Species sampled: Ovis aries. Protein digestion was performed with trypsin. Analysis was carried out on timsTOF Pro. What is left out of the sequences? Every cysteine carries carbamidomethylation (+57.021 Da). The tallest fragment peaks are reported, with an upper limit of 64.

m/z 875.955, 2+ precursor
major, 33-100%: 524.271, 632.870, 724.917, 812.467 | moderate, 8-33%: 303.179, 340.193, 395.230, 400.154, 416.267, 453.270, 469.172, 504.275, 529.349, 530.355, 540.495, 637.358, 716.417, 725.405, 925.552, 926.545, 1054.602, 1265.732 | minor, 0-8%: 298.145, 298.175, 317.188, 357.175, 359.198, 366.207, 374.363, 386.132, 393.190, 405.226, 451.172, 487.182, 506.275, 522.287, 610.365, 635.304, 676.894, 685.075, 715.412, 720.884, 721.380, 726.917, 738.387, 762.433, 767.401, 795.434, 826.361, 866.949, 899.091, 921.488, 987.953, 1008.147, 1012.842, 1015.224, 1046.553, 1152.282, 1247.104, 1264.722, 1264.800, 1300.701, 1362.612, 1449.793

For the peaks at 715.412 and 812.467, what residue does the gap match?
Between the peaks lies a gap of 97.055, matching proline (P), for which the residue mass is 97.053.

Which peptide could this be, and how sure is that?
(ac)-MEPSPLELPADILQR, 99%

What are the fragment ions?
303.179: y_2 | 416.267: y_3 | 529.349: y_4 | 715.412: y_6 | 812.467: y_7 | 925.552: y_8 | 1054.602: y_9 | 1264.722: y_11 | 632.870: y_11++ | 724.917: y_13++ | 400.154: b_3 | 487.182: b_4 | 826.361: b_7 | 795.434: y_7-NH3 | 469.172: b_4-H2O | 866.949: p-H2O++ | 298.175: int. SPL | 395.230: int. PSPL | 453.270: int. PLEL | 524.271: int. PSPLE | 637.358: int. PSPLEL

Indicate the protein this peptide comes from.
Kynureninase (KYNU, A0A6P3E1G7), residues 1 to 15.